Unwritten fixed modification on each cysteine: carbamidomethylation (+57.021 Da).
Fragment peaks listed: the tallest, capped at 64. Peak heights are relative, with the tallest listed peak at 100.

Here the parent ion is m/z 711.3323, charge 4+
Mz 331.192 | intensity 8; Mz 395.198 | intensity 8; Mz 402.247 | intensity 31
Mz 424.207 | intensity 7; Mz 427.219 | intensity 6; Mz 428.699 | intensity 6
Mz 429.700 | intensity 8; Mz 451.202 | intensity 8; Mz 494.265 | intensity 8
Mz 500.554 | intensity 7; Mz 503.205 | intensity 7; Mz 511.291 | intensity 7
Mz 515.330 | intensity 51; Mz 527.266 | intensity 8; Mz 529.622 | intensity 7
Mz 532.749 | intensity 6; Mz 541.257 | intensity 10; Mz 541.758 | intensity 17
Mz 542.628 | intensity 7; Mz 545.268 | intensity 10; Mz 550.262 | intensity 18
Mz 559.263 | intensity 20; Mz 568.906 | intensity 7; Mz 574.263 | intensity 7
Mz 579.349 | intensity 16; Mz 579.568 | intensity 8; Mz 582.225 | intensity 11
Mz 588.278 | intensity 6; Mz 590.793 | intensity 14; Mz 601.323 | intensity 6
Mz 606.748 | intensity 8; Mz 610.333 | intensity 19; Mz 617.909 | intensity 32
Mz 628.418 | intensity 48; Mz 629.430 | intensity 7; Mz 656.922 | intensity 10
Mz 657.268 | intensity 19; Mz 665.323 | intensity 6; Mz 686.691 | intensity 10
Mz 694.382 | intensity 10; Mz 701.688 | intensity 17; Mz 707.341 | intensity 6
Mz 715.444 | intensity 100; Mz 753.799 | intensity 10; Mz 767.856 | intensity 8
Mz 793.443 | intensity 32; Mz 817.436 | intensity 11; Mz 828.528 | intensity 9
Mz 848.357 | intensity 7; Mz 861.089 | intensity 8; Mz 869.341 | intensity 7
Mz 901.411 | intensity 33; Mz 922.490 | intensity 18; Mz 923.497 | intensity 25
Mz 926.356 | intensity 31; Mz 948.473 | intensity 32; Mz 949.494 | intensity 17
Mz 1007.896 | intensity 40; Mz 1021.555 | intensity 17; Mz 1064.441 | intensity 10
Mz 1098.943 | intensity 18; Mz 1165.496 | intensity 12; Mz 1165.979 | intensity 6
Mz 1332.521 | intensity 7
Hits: {"CCAKPESERMPCTEDYLSLILNR": "highly likely, 90%"}
PTMs: only the fixed ones
Precursor mass error: +2.9 ppm
Explained intensity: 39%
Cleavages seen: 8 of 22
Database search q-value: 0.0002
Residues the ladder does not order: C1-C12, T13-E14, L21-R23
Fragment matches: {"402.25": "y3", "515.33": "y4", "579.57": "b14^3", "617.91": "b15^3", "628.42": "y5", "715.44": "y6", "753.80": "b12^2", "828.53": "y7", "926.36": "b15^2", "1007.90": "b16^2", "1064.44": "b17^2", "1098.94": "b18-H2O^2"}

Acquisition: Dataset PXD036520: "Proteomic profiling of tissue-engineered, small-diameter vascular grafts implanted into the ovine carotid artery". Sample organism: Ovis aries. Proteins were digested with trypsin. Instrument: timsTOF Pro.